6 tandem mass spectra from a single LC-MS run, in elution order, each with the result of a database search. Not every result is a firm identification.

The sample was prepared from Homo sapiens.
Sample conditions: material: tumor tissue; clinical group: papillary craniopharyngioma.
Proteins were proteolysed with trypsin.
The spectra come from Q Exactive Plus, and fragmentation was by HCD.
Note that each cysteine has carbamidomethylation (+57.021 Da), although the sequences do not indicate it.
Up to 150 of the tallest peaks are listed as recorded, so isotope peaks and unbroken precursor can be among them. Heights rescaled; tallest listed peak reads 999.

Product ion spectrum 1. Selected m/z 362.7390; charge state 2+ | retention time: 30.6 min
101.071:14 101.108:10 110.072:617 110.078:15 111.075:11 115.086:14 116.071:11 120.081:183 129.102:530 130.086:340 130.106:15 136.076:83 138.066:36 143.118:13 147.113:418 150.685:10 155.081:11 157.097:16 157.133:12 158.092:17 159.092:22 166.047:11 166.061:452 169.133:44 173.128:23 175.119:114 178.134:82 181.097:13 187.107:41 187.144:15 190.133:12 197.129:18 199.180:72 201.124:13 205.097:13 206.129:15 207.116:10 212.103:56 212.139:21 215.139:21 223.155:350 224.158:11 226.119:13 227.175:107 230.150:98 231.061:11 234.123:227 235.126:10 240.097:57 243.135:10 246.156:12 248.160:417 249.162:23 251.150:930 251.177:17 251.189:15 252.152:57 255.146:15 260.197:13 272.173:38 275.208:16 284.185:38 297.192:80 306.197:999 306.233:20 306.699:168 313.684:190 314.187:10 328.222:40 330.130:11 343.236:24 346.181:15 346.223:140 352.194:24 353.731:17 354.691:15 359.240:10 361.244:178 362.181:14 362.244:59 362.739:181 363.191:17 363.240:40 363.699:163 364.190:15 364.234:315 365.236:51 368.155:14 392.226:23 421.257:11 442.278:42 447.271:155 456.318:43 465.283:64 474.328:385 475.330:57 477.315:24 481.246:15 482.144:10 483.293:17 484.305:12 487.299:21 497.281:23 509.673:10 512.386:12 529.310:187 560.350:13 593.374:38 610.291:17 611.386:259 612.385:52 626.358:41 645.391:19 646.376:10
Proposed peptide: not identified

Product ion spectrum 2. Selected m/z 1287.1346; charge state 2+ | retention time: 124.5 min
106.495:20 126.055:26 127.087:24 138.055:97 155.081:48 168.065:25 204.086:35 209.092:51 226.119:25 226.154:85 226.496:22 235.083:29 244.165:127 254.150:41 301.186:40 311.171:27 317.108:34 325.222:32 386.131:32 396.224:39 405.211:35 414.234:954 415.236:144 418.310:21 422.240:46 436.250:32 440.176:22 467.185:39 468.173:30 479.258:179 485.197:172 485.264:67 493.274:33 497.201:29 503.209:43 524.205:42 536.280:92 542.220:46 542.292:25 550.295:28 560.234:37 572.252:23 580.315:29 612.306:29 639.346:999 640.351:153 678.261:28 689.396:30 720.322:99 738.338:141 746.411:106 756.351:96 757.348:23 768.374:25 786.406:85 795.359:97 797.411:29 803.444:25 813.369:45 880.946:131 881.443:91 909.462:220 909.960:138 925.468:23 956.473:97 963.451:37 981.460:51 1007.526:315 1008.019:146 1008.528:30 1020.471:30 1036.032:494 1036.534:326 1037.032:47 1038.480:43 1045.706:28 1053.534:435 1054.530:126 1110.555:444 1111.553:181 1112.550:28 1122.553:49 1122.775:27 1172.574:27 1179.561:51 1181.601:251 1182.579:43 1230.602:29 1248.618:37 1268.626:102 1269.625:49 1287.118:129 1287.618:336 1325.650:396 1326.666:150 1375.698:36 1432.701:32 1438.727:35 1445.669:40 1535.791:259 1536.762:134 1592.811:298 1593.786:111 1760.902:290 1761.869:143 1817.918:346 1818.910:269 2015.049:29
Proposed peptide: none found

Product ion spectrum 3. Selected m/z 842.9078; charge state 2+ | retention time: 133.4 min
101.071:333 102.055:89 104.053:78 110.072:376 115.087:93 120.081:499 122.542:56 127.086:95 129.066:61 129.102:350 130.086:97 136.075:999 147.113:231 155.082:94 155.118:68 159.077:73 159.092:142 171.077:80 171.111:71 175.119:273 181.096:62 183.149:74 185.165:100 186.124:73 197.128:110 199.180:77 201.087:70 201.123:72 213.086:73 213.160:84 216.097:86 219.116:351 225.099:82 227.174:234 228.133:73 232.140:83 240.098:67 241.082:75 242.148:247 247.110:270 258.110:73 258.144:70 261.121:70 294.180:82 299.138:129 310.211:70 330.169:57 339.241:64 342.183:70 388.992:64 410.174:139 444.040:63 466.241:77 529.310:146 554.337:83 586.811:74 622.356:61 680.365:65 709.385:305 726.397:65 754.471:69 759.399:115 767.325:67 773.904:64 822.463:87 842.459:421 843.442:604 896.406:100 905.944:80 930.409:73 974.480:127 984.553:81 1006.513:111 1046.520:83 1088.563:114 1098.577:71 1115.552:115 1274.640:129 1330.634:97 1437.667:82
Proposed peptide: AEQEEEFISNTLFK (90%)
Explained intensity: 21%
Bonds covered: 7 of 13
Protein: Coiled-coil domain-containing protein 6 (CCDC6, Q16204)
Position in protein: 105-118
Fragment annotation: Imm-Q at 101.07, Imm-E at 102.06, Imm-F at 120.08, y1-H2O at 129.10, y1-NH3 at 130.09, y1 at 147.11, b2 at 201.09, y2 at 294.18, y5 at 622.36, y6 at 709.39, y7 at 822.46, y9 at 1098.58

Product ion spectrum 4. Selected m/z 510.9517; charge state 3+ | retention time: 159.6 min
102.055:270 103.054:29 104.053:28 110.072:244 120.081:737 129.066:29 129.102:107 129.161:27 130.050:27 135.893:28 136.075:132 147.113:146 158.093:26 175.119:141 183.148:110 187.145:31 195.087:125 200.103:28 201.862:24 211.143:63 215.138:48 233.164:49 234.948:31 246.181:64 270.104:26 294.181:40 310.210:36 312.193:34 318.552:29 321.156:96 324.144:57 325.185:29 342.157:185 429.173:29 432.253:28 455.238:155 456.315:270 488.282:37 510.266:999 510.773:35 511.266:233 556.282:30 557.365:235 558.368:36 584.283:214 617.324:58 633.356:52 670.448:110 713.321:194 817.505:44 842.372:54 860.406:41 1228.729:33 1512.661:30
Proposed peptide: no peptide assigned

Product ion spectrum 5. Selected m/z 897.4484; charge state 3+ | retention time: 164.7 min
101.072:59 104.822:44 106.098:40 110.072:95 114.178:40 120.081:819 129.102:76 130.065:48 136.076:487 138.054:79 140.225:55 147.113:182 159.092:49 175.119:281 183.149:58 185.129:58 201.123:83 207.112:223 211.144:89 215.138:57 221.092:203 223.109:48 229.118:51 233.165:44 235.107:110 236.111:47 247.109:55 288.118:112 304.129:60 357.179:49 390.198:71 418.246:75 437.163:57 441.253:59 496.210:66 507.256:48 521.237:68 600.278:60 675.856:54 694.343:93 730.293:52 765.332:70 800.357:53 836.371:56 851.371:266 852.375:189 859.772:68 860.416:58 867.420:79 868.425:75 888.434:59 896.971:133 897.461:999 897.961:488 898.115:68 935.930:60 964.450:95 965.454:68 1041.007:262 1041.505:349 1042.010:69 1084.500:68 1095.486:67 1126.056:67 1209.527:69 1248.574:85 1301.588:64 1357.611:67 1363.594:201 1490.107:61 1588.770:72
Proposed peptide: unassigned

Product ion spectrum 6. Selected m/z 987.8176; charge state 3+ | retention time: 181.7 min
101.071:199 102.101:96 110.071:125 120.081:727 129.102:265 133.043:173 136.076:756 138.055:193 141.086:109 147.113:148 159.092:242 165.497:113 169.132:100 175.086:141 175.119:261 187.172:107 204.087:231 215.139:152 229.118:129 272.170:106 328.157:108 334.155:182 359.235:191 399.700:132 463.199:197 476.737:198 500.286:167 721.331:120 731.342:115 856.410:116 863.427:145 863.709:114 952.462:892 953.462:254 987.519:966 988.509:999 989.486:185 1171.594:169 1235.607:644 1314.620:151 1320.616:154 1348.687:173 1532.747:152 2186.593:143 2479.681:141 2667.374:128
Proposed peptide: no peptide assigned